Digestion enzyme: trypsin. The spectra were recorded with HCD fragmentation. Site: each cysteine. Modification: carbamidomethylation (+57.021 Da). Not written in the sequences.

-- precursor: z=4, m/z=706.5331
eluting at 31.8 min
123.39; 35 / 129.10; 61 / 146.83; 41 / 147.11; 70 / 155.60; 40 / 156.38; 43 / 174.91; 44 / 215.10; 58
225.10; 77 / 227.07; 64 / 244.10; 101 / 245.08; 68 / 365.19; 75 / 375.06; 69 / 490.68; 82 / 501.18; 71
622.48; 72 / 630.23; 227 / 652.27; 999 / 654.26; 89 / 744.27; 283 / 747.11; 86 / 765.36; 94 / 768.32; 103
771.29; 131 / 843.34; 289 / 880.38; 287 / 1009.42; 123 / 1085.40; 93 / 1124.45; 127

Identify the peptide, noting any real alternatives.
SHEM[Oxidation]ENVDSGEGPANEDEDIGDDSMK (confidence 0.99)

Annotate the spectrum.
* 129.10 = y1-H2O
* 147.11 = y1
* 215.10 = int(VD)
* 225.10 = b2
* 227.07 = int(ED-H2O)
* 244.10 = int(EN)
* 245.08 = int(ED)
* 365.19 = y3
* 501.18 = b4
* 630.23 = b5
* 652.27 = y6
* 744.27 = b6
* 765.36 = y7
* 768.32 = y14^2
* 843.34 = b7
* 880.38 = y8
* 1009.42 = y9
* 1085.40 = b10-NH3
* 1124.45 = y10